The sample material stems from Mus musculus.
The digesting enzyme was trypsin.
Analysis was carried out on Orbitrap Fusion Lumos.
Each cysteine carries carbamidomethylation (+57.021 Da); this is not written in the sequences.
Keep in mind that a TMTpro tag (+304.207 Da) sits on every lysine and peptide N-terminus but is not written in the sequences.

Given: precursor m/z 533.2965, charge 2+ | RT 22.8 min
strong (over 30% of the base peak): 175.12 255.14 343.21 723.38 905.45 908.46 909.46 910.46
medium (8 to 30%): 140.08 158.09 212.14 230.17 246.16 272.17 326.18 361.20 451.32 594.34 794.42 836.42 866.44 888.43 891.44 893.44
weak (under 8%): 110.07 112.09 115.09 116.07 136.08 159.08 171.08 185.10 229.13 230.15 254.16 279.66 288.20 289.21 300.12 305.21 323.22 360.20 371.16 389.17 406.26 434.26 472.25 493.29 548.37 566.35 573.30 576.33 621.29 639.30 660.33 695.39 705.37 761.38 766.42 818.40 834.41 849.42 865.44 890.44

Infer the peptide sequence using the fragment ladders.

Since the precursor at m/z 533.2965 has charge 2+, its neutral mass is 1064.578 Da.

y series read C-terminus first; origin at water plus a proton (19.018):
y1 175.12: +156.10 = R
y2 272.17: +97.05 = P
y3 343.21: +71.04 = A
y4 472.25: +129.04 = E
y5 573.30: +101.05 = T
y6 660.33: +87.03 = S
MH+ - last y ion: 405.26 = T with the terminal +304.21

b series read N-terminus first; origin at a proton (1.007):
b1 406.26: +405.25 = T with the terminal +304.21
b2 493.29: +87.03 = S
b3 594.34: +101.05 = T
b4 723.38: +129.04 = E
b5 794.42: +71.04 = A
Going from the last b ion to the whole peptide (MH+ minus water): 253.16 = a gap consistent with P + R

So the match is TSTEAPR, and its mass works out to 1064.579 Da.

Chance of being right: 99%
Peak labels: Imm-R-NH3 (112.09), y1-NH3 (158.09), y1 (175.12), y2-H2O (254.16), y2-NH3 (255.14), y2 (272.17), whole tag (305.21), y3-NH3 (326.18), y3 (343.21), internal STEA (389.17), b1 (406.26), y4 (472.25), b2 (493.29), a3 (566.35), y5 (573.30), b3-H2O (576.33), b3 (594.34), y6 (660.33), a4 (695.39), b4-H2O (705.37), b4 (723.38), a5 (766.42), b5 (794.42)